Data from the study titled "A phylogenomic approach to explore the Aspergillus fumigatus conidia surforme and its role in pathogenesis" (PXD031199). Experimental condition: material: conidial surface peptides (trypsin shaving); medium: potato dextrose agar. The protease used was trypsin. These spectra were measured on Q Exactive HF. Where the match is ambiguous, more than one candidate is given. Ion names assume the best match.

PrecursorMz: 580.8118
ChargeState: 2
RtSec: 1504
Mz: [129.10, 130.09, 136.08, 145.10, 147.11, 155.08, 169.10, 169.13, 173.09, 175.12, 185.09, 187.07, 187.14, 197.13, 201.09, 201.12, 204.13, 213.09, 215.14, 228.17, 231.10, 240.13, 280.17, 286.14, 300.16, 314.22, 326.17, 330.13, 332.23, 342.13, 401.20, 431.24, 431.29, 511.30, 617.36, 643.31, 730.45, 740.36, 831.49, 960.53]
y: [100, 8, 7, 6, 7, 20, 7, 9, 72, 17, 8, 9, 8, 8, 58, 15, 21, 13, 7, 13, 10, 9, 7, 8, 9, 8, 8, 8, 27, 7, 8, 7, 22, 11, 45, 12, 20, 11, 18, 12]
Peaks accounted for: 129.10 (y1-H2O), 130.09 (y1-NH3), 147.11 (y1), 173.09 (a2), 187.07 (internal-GE), 187.14 (internal-TL-CO), 197.13 (internal-TL-H2O), 201.09 (b2), 204.13 (y2), 213.09 (internal-ET-H2O), 215.14 (internal-TL), 228.17 (internal-VK), 231.10 (internal-ET), 286.14 (internal-GEV), 300.16 (internal-LGE), 314.22 (y3-H2O), 330.13 (b3), 332.23 (y3), 401.20 (internal-ETLG), 431.29 (y4), 617.36 (y6), 730.45 (y7), 831.49 (y8), 960.53 (y9)
Possible identities:
  AEETLGEVKGK: confident
Modifications: none; Formula: C49H85N13O19; Monoisotopic mass: 1159.6085 Da; Explained intensity: 76%; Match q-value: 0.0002; From protein: LEA domain protein (ALT_1639, A0AAN5YR63); Position in protein: 112-122; Precursor neutral mass: 1159.609 Da; Stretches of unproven order: A1-E2, G6-E7